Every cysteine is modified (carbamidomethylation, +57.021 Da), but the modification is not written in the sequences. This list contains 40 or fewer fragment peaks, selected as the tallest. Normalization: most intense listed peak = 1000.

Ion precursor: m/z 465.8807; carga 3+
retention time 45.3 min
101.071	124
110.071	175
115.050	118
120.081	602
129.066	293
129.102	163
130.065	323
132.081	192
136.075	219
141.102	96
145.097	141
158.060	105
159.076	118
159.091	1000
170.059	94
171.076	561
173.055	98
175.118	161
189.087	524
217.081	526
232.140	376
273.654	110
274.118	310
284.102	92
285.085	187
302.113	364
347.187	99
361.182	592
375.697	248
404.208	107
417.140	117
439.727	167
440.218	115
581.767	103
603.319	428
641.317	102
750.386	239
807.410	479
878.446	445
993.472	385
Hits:
1) TDWDAGFK(+114.04)EGR - very strong
Chemical formula: C60H86N18O21
Calculated monoisotopic mass: 1394.6215 Da
Precursor mass error: -0.9 ppm
Backbone bonds with an ion: 9 of 10
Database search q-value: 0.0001
Protein: Nuclear cap-binding protein subunit 2 (Ncbp2, Q9CQ49)
Protein positions: 113-123
Taxon: Mus musculus
Order not fixed by the main ion series: T1-D2
What each peak is:
175.118 y1
232.140 y2
361.182 y3
603.319 y4
750.386 y5
375.697 y5(2+)
807.410 y6
404.208 y6(2+)
878.446 y7
439.727 y7(2+)
993.472 y8
217.081 b2
581.767 y9-17(2+)
189.087 a2
101.071 internal-AG-28
129.066 internal-AG
274.118 internal-DW-28
302.113 internal-DW
417.140 internal-DWD
120.081 immonium F
159.091 immonium W

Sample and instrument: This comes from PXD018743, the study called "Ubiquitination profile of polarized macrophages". Species sampled: Mus musculus. Proteins were cut into peptides with trypsin. Instrument = Q Exactive; fragmentation = HCD.